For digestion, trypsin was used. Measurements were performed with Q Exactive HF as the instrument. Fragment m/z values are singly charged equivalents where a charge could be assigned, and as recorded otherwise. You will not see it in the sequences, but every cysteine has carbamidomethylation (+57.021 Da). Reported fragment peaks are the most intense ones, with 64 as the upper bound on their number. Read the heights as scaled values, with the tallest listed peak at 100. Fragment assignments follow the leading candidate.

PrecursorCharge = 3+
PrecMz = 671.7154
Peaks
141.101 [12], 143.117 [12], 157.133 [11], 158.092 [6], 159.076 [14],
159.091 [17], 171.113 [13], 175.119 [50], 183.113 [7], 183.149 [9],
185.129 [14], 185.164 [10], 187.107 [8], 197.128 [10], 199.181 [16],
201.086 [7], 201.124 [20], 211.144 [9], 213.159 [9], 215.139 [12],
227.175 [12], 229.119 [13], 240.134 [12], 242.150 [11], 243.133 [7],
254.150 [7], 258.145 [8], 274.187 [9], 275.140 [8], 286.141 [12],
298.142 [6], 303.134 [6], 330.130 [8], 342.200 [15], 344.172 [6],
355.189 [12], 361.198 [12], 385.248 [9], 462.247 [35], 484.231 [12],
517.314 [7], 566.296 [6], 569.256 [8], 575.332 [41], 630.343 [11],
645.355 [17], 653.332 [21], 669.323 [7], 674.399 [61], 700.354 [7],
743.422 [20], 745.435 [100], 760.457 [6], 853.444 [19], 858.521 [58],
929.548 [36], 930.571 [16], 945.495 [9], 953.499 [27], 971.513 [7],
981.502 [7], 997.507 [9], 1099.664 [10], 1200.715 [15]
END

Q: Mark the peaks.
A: 175.119 = y1, 361.198 = y2, 462.247 = y3, 575.332 = y4, 674.399 = y5, 745.435 = y6, 858.521 = y7, 1099.664 = y10, 1200.715 = y11, 159.076 = b2, 258.145 = b3, 700.354 = b7, 971.513 = b10, 158.092 = y1-NH3, 344.172 = y2-NH3, 240.134 = b3-H2O, 569.256 = b6-H2O, 953.499 = b10-H2O, 143.117 = internal GL-CO, 157.133 = internal LA-CO, 171.113 = internal GL, 185.129 = internal LA, 185.164 = internal VL-CO, 187.107 = internal SV, 197.128 = internal LT-H2O, 199.181 = internal LL-CO, 213.159 = internal VL, 215.139 = internal LT, 227.175 = internal LL, 242.150 = internal GLA, 330.130 = internal VDD, 385.248 = internal LLTG, 159.091 = Imm-W

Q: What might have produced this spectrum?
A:
- ASVDDVLLTGLALAVLTWR, near certain, 99%